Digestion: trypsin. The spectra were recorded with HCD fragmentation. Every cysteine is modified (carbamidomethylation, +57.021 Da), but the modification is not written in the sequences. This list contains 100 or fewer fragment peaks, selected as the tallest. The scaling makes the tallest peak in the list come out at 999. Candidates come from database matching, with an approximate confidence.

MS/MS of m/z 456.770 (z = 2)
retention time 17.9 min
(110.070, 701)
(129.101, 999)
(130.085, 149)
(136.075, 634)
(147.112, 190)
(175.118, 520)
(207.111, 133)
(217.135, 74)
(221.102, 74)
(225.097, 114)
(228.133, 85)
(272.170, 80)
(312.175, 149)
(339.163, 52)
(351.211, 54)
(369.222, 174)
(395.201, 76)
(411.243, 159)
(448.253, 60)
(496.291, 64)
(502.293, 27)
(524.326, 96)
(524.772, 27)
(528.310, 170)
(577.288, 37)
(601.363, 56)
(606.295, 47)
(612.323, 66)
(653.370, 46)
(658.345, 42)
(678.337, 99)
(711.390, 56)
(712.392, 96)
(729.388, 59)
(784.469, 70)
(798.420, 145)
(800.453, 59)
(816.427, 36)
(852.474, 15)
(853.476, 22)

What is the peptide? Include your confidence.
KPYIVHR (95%)

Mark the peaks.
H immonium (110.070) | Y immonium (136.075) | y1 (175.118) | y2 (312.175) | y3 (411.243) | prec-17^2+ (448.253) | b4 (502.293) | y4 (524.326) | b5 (601.363)

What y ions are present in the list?
y1, y2, y3 and y4.